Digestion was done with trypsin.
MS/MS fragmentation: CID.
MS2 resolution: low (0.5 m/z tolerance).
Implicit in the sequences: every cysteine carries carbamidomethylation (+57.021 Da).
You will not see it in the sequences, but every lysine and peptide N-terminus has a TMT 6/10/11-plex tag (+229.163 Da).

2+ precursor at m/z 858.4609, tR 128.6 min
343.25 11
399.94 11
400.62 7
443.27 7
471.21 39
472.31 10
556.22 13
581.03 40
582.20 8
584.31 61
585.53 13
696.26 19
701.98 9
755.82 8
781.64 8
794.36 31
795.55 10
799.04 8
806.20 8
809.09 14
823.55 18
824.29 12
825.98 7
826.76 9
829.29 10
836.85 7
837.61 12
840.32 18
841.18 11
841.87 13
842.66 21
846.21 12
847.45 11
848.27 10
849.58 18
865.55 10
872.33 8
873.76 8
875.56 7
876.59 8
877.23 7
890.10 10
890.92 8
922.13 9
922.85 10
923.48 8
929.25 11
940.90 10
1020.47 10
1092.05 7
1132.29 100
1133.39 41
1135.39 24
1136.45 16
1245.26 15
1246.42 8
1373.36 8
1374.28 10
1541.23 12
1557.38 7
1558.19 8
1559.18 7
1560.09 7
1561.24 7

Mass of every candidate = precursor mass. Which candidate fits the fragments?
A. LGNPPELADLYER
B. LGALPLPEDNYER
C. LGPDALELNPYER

B

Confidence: confident, 98%
Ions assigned: 343.25 (b1) | 399.94 (b2) | 443.27 (a3) | 471.21 (b3) | 472.31 (b3 iso1) | 556.22 (a4) | 581.03 (y4) | 582.20 (y4 iso1) | 584.31 (b4) | 696.26 (y5) | 794.36 (b6) | 795.55 (b6 iso1) | 849.58 (parent-H2O 2+) | 922.13 (y7) | 1020.47 (b8) | 1132.29 (y9) | 1133.39 (y9 iso1) | 1135.39 (b9) | 1136.45 (b9 iso1) | 1245.26 (y10) | 1246.42 (y10 iso1) | 1373.36 (y12)